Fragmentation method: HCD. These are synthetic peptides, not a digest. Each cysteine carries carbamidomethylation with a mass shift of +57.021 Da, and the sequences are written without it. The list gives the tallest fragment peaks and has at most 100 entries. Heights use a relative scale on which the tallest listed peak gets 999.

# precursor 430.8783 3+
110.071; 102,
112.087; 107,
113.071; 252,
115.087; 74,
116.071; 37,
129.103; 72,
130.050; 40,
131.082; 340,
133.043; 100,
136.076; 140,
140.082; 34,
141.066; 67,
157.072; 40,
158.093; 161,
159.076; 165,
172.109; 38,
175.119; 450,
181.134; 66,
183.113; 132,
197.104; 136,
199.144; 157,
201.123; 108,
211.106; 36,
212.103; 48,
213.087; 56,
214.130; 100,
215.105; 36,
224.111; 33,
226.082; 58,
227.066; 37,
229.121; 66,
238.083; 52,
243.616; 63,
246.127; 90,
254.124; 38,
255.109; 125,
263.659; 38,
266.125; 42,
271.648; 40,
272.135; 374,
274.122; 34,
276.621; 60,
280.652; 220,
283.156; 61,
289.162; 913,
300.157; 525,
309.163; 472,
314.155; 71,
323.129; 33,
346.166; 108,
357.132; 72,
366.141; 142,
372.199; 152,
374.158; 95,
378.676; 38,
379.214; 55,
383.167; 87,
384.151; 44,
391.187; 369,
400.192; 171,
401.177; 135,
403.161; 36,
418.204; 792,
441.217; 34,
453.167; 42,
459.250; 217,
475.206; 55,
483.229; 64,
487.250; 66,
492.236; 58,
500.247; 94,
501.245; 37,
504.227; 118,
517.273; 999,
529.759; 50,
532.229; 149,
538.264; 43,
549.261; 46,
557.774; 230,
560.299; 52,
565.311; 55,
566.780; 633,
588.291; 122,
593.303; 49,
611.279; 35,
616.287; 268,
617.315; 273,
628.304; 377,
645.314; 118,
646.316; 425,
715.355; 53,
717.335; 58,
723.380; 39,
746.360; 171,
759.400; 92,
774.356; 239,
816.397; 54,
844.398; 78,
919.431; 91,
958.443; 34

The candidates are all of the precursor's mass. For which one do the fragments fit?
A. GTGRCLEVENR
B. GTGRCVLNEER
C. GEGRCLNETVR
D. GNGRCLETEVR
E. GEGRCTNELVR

GTGRCLEVENR, candidate A. Compare the matched b and y ions: 14 for A, 9 for B, 3 for C, 2 for D and 3 for E.

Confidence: very high
Peak annotations: 112.087 is immonium R-NH3; 131.082 is a(2); 133.043 is immonium C(cam); 141.066 is b(2)-H2O; 158.093 is y(1)-NH3; 159.076 is b(2); 175.119 is y(1); 214.130 is int. GR; 246.127 is int. CL-CO; 272.135 is y(2)-NH3; 274.122 is int. CL; 289.162 is y(2); 314.155 is b(6)-H2O²⁺; 372.199 is b(4); 374.158 is int. GRC; 378.676 is b(7)-H2O²⁺; 400.192 is y(3)-H2O; 401.177 is y(3)-NH3; 418.204 is y(3); 475.206 is int. TGRC; 500.247 is y(4)-NH3; 517.273 is y(4); 529.759 is y(8)-NH3²⁺; 532.229 is b(5); 538.264 is y(8)²⁺; 557.774 is y(9)-H2O²⁺; 566.780 is y(9)²⁺; 617.315 is a(6); 628.304 is y(5)-H2O; 645.314 is b(6); 646.316 is y(5); 746.360 is a(7); 759.400 is y(6); 774.356 is b(7); 919.431 is y(7)